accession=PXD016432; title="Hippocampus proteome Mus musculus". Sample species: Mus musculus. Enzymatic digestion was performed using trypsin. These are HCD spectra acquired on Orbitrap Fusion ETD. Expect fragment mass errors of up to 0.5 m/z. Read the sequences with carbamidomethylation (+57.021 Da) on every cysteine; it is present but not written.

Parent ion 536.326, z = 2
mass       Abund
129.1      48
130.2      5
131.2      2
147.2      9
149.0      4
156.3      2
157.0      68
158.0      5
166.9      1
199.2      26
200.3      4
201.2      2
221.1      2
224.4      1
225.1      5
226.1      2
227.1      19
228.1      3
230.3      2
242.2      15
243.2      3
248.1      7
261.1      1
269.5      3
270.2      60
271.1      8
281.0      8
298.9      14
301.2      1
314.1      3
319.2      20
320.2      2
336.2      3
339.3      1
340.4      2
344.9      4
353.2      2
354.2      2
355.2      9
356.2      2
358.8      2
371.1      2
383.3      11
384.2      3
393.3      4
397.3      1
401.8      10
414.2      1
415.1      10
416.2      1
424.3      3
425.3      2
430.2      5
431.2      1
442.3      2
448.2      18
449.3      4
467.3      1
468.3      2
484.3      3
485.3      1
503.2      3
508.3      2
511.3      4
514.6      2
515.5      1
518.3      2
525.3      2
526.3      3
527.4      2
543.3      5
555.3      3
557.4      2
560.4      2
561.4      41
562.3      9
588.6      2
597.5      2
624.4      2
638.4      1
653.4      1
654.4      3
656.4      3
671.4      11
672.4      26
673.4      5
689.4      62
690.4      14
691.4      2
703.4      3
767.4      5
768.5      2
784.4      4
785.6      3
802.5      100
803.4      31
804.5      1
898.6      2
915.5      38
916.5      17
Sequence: [+43.0058]-LLLQLEATK, probability 90%
Modified residues: carbamylation on the N-terminus | Intensity explained: 74% | From protein: Dynactin subunit 2 (Dctn2, Q99KJ8) | Protein positions: 177-185 | Neutral mass: 1070.637 Da
Peak annotations: 129.1 a1+; 147.2 y1+; 157.0 b1+; 242.2 a2+; 248.1 y2+; 270.2 b2+; 319.2 y3+; 355.2 a3+; 383.3 b3+; 384.2 b3+ iso1; 401.8 y7++; 430.2 y4-H2O+; 448.2 y4+; 449.3 y4+ iso1; 511.3 b4+; 543.3 y5-H2O+; 561.4 y5+; 562.3 y5+ iso1; 624.4 b5+; 671.4 y6-H2O+; 672.4 y6-NH3+; 673.4 y6-NH3+ iso1; 689.4 y6+; 690.4 y6+ iso1; 784.4 y7-H2O+; 802.5 y7+; 803.4 y7+ iso1; 898.6 y8-NH3+; 915.5 y8+; 916.5 y8+ iso1